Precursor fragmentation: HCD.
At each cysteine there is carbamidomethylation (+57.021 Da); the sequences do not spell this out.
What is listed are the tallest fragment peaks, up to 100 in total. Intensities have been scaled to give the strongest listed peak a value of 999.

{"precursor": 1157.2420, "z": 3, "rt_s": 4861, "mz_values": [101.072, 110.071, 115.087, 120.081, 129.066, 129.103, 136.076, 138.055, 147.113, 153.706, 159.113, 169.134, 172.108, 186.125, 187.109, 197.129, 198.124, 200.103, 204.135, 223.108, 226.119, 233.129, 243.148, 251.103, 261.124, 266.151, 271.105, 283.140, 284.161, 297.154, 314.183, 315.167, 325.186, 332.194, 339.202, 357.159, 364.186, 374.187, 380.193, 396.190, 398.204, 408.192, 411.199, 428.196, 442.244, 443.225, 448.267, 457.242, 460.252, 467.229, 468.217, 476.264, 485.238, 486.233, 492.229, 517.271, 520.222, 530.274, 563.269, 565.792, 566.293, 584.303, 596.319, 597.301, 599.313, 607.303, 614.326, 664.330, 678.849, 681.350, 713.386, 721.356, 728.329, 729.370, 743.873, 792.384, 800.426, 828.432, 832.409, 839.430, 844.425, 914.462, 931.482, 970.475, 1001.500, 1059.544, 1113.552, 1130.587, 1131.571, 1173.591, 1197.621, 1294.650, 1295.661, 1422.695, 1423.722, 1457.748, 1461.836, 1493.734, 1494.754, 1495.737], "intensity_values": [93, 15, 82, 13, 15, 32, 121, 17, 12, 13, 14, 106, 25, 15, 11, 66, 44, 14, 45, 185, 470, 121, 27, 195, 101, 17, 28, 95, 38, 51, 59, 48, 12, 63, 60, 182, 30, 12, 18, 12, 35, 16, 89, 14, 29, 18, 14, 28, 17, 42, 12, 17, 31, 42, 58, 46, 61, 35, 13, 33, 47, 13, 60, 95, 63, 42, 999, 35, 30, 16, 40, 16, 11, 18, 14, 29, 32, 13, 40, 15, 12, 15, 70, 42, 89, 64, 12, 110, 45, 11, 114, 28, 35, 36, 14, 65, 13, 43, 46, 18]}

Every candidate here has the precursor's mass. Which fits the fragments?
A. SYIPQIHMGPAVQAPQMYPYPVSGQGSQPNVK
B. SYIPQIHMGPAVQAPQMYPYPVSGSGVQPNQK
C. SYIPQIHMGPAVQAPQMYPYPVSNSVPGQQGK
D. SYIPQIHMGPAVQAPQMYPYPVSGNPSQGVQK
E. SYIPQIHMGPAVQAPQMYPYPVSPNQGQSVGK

C

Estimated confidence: 99%
Fragment matches:
immonium Q: 101.072
immonium H: 110.071
y1-H2O+: 129.103
immonium Y: 136.076
y1+: 147.113
internal-PV-CO: 169.134
internal-QA-CO: 172.108
y2-H2O+: 186.125
y2-NH3+: 187.109
internal-PV: 197.129
internal-PQ-CO: 198.124
internal-QA: 200.103
y2+: 204.135
a2+: 223.108
internal-PQ: 226.119
internal-YP-CO: 233.129
b2+: 251.103
internal-YP: 261.124
internal-PVS-H2O: 266.151
internal-PGQ: 283.140
internal-PVS: 284.161
internal-QAP: 297.154
y3-H2O+: 314.183
y3-NH3+: 315.167
internal-GPAV: 325.186
y3+: 332.194
internal-IPQ: 339.202
internal-PQM: 357.159
b3+: 364.186
internal-PVSN: 398.204
internal-PGQQ: 411.199
internal-APQM: 428.196
b4-H2O+: 443.225
internal-PYPV: 457.242
y4+: 460.252
internal-PGQQG: 468.217
internal-PQIH: 476.264
internal-PVSNS: 485.238
y5+: 517.271
internal-PQMY: 520.222
internal-PVSNSV: 584.303
y6-NH3+: 597.301
y12++: 599.313
internal-PQIHM: 607.303
y6+: 614.326
y7+: 713.386
y14++: 729.370
y8+: 800.426
b7+: 839.430
y9+: 914.462
b8+: 970.475
y10+: 1001.500
y22++: 1173.591
y12+: 1197.621
b12+: 1294.650
b12+ isotope: 1295.661
b13+: 1422.695
y14+: 1457.748
b14+: 1493.734